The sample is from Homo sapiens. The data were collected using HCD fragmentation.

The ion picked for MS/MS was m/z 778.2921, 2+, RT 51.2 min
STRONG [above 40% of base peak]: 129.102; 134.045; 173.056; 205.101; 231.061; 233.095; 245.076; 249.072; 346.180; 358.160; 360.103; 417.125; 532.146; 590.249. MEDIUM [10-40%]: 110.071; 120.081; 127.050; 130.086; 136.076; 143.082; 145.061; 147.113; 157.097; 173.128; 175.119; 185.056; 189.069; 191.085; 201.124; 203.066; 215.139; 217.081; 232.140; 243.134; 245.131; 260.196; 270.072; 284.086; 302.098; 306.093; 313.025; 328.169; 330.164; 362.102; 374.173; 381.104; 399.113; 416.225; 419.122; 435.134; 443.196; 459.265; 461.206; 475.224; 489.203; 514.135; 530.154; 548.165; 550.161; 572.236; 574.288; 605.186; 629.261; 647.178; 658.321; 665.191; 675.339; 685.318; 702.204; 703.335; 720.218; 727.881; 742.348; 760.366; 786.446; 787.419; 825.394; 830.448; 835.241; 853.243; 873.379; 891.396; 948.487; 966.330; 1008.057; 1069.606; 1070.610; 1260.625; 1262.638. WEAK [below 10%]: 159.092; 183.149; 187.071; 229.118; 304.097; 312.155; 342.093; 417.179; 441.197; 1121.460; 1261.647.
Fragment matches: y_1+ +D 134.045; y_2+ +D 249.072; y_3+ +G 306.093; y_4+ +E 435.134; y_5+ +D 550.161; y_6+ +D 665.191; y_8+ +GM 853.243; y_9+ +L 966.330; b_2+ +TM 233.095; b_3+ +L 346.180; b_4+ +E 475.224; b_5+ +D 590.249; b_6+ +L 703.335; b_8+ +GM 891.396; b_10+ +DD 1121.460; y_2-H2O+ 231.061; y_4-H2O+ 417.125; y_5-H2O+ 532.146; y_6-H2O+ 647.178; y_8-H2O+ 835.241; b_3-H2O+ 328.169; b_5-H2O+ 572.236; b_6-H2O+ 685.318; b_7-H2O+ 742.348; b_8-H2O+ 873.379; a_2+ 205.101; a_6+ 675.339; int GD-CO 145.061; int GD 173.056; int EG 187.071; int GM 189.069; int DL-CO 201.124; int LE-CO 215.139; int ED-CO 217.081; int DL 229.118; int LE 243.134; int ED 245.076; int ML 245.131; int DEG-H2O 284.086; int DEG 302.098; int GMD 304.097; int DDE-H2O 342.093; int LED 358.160; int DDE 360.103; int MDD 362.102; int MLE 374.173; int DLGM 417.179; int GMDD 419.122; int MLED 489.203
Interpretation: TMLEDLGMDDEGDD - 0.99
Mass error: -0.3 ppm | Explained intensity: 64% | Protein match: S-phase kinase-associated protein 1 (SKP1, P63208) | Residues: 29-42